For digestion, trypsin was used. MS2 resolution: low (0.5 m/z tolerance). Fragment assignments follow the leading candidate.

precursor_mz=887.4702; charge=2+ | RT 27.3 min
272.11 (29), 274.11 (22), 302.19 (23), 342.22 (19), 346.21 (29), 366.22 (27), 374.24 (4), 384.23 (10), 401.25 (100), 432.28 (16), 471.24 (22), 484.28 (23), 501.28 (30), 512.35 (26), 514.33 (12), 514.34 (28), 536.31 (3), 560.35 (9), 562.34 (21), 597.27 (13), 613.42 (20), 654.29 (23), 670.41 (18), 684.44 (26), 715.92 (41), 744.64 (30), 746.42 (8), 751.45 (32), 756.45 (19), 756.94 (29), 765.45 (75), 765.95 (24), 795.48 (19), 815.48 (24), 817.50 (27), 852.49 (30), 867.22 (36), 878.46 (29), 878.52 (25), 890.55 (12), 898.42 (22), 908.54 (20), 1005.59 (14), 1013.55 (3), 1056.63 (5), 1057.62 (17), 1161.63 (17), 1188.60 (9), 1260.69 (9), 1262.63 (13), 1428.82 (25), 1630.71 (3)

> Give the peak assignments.
401.25,y3 +PER
514.34,y4 +L
613.42,y5 +V
684.44,y6 +A
815.48,y7 +M
1056.63,y9 +QL
1428.82,y12 +PFQ
765.45,y13^2+ +T
346.21,b3 +PFT
1161.63,b10
1260.69,b11 +V
384.23,y3-17
756.45,y13-18^2+
562.34,a5
878.46,precursor-18^2+

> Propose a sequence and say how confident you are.
PFTPFQQLMAVLPER
Conf.: confident
Runners-up: nothing close

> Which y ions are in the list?
y3, y4, y5, y6, y7, y9, y12 and y13.

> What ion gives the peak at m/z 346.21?
Identity of m/z 346.21: b3 - the first 3 residues (PFT), charge 1+.